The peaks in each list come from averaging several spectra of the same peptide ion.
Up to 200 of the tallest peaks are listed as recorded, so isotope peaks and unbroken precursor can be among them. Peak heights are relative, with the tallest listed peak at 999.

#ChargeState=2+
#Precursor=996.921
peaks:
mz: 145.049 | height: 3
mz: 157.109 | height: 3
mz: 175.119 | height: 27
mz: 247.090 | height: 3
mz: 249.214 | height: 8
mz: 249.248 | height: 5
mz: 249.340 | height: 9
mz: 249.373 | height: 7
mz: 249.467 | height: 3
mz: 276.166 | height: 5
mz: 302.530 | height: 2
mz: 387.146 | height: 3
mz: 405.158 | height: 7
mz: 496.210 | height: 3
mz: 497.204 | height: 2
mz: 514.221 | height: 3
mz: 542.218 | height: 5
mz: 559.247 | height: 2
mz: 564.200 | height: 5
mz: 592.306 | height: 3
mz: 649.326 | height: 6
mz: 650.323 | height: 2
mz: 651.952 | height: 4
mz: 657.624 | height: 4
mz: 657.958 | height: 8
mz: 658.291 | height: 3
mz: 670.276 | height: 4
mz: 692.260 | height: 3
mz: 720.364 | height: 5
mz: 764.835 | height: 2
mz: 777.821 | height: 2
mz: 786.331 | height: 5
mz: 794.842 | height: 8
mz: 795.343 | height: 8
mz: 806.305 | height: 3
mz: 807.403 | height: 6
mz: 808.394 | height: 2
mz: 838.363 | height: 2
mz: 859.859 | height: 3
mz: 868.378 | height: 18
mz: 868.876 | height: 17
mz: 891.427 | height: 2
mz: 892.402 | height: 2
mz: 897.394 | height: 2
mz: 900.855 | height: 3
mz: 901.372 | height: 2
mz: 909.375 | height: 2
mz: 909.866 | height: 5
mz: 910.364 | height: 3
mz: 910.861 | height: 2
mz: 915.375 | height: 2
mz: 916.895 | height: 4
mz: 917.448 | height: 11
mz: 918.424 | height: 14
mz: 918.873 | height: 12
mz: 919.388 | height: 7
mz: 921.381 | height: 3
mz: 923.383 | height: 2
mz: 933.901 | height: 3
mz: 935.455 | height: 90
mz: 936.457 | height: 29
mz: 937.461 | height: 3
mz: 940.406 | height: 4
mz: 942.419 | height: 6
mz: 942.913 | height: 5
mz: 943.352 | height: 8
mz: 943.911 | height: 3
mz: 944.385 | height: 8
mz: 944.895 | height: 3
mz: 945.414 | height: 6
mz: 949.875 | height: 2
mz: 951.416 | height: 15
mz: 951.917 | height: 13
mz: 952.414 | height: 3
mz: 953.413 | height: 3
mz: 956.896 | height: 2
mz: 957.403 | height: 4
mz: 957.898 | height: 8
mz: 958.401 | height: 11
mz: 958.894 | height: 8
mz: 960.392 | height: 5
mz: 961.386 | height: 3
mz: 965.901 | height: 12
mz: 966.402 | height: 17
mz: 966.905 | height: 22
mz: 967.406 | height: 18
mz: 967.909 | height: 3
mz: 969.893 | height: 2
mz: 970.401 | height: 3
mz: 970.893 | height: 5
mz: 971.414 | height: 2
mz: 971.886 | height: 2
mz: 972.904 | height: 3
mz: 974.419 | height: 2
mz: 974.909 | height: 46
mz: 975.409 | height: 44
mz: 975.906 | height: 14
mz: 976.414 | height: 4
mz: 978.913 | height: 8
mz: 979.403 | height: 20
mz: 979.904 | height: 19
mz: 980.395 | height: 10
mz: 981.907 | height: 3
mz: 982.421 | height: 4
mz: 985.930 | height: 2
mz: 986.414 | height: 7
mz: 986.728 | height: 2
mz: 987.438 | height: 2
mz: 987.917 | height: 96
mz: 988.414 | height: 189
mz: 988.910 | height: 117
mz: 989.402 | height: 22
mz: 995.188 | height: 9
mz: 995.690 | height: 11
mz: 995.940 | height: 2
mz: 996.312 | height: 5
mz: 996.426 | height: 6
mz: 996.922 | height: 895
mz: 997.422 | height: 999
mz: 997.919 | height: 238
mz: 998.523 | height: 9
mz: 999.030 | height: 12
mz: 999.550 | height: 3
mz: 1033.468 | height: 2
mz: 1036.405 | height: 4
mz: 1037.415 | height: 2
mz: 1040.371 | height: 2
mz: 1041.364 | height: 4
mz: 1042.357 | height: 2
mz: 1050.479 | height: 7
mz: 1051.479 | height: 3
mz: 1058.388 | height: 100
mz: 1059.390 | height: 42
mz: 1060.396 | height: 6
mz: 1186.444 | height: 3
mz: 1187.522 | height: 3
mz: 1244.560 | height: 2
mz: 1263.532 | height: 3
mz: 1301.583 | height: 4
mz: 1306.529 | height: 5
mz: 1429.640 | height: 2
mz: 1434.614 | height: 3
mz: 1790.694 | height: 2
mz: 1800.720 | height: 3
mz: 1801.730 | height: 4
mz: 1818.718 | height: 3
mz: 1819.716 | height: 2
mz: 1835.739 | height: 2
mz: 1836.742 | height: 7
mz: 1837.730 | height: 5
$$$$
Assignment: C[Carbamidomethyl]PFHQGGHDQSAGGGTTTR and a sodium ion in place of a proton (+21.982 Da), position not fixed by the fragments (0.99)
Peaks accounted for:
y1-18: 157.109
y1: 175.119
y2: 276.166
b3-18: 387.146
b3: 405.158
a4: 514.221
b4: 542.218
y6: 592.306
y7: 649.326
y7 iso1: 650.323
b5: 670.276
b13-18^2+: 692.260
y8: 720.364
y16-17^2+: 786.331
y16^2+: 794.842
y16^2+ iso1: 795.343
y9: 807.403
y9 iso1: 808.394
y17-17^2+: 859.859
y17^2+: 868.378
y17^2+ iso1: 868.876
b18-18^2+: 900.855
b18-18^2+ iso1: 901.372
b18^2+: 909.866
b18^2+ iso1: 910.364
b18^2+ iso2: 910.861
y18^2+: 916.895
y10-18: 917.448
y10-17: 918.424
b8: 921.381
y10: 935.455
y10 iso1: 936.457
y10 iso2: 937.461
p-18^2+: 987.917
p-17^2+: 988.414
p-17^2+ iso1: 988.910
p-17^2+ iso2: 989.402
p^2+: 996.922
p^2+ iso1: 997.422
p^2+ iso2: 997.919
b9-18: 1040.371
b9-17: 1041.364
b9-17 iso1: 1042.357
b9: 1058.388
b9 iso1: 1059.390
b9 iso2: 1060.396
b10: 1186.444
y14-17: 1306.529
b18-18: 1800.720
b18-18 iso1: 1801.730
b18: 1818.718
b18 iso1: 1819.716

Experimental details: The specimen is from Escherichia coli. Fragmentation type: HCD.